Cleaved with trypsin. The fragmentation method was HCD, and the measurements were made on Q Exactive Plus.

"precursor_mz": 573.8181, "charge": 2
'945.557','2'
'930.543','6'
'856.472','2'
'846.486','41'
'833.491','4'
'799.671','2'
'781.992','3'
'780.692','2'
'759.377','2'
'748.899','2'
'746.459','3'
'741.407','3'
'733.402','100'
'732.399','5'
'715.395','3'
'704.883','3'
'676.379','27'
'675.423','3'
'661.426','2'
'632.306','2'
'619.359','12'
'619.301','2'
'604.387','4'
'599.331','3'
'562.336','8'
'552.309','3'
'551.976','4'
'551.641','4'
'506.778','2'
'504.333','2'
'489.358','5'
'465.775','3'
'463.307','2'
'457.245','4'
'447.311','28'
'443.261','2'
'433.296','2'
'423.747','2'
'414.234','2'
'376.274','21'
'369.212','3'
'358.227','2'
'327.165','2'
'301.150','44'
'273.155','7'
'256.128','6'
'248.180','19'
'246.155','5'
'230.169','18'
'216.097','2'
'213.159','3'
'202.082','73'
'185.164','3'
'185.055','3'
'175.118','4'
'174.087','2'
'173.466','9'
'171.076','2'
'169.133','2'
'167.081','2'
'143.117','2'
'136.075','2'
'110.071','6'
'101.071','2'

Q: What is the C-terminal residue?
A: That is lysine (K).

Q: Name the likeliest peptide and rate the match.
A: SNVLGGGDAK[+229.1629], near certain

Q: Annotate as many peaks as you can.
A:
a2	174.09
b2-NH3	185.06
internal-VL-CO	185.16
b2	202.08
internal-VL	213.16
intact tag	230.17
a3	273.16
b3	301.15
y1	376.27
b4	414.23
y7 2+	423.75
y2	447.31
y3	562.34
y4	619.36
y5	676.38
y6-H2O	715.40
y6	733.40
y7	846.49
y8	945.56

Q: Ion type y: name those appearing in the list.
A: y1, y2, y3, y4, y5, y6, y7 and y8.

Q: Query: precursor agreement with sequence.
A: Error -2.3 ppm vs. calculated m/z 573.8194.